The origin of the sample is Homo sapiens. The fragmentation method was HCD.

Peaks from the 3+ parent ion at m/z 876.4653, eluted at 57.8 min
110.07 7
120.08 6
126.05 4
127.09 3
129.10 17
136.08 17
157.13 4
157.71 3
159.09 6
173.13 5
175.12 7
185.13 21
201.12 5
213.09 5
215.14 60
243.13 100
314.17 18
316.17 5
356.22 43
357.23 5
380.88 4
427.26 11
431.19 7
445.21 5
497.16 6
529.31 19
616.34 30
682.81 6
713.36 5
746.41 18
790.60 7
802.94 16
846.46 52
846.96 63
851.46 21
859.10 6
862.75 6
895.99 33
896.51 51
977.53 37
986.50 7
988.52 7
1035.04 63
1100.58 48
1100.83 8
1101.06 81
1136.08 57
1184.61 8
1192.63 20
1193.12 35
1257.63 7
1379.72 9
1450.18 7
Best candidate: LELAMDYVSIINYLHHSPVGTRV
ID confidence: probable
Mods: none | Molecular formula: C119H187N31O34S | Calculated mass: 2626.3577 Da | Mass error: +6.2 ppm | Share of listed intensity explained: 51% | Bonds covered: 7 of 22 | Protein match: Protein O-mannose kinase (POMK, Q9H5K3) | Residues: 179-201 | Precursor neutral mass: 2626.374 Da
Ions assigned:
| m/z | ion |
|---|---|
| 243.13 | b2 |
| 1101.06 | y19^2 |
| 846.96 | y15^2 |
| 215.14 | a2 |
| 896.51 | y16^2 |
| 356.22 | b3 |
| 1193.12 | y21^2 |
| 185.13 | LA internal |
| 314.17 | ELA internal |
| 136.08 | Y immonium |
| 427.26 | b4 |
| 1379.72 | y12 |
| 1184.61 | y21-NH3^2 |
| 431.19 | LAMD internal |
| 1257.63 | y22^2 |
| 110.07 | H immonium |
| 201.12 | SI internal |
| 173.13 | SI-CO internal |
| 445.21 | ELAM internal |
| 357.23 | y3-H2O |
| 157.13 | LA-CO internal |